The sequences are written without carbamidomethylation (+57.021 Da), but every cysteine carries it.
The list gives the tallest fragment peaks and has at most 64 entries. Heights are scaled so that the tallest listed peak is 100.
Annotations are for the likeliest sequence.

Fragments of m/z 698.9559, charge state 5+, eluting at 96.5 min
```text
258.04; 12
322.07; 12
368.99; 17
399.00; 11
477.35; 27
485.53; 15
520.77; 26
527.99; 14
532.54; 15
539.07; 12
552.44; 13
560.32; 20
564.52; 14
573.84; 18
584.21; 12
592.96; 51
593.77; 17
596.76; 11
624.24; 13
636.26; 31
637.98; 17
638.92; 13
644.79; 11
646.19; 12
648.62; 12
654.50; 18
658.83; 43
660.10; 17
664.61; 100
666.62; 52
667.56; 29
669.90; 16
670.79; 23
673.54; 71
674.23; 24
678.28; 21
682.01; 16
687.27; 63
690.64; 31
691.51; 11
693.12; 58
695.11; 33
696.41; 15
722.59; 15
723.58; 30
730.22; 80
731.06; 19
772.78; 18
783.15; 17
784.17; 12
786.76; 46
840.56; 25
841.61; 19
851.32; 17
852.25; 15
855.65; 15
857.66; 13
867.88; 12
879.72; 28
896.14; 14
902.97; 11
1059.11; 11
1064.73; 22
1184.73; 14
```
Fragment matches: 477.35 = y9(2+) | 520.77 = y10(2+) | 532.54 = b10(2+) | 564.52 = y11(2+) | 592.96 = y12(2+) | 637.98 = b12(2+) | 666.62 = y13(2+) | 673.54 = b13(2+) | 696.41 = y6 | 730.22 = b14(2+) | 786.76 = b15(2+) | 840.56 = y8 | 867.88 = y17(2+) | 879.72 = b17(2+) | 896.14 = y18(2+) | 1059.11 = y31(3+) | 1184.73 = y12
Rank 1: SNDAHARPVDPNALIEGMSALFGSSLGSHVSVVR (prob. 99%)
Mass error: +0.2 ppm | Share of listed intensity explained: 34% | Cleavages seen: 15 of 33 | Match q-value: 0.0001 | Observed mass: 3489.743 Da | Order taken from the database: S1-D3, A4-D10, P11-N12, M18-L21, G27-S28, H29-R34

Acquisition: Sample species: Methylorubrum extorquens PA1. Conditions of this sample: strain: PA1; material: bacterial cells; setting: in planta (Arabidopsis thaliana phyllosphere). The proteins had been digested by trypsin. Acquired on Orbitrap Fusion with HCD. The fragment scans are low resolution (about ±0.5 m/z).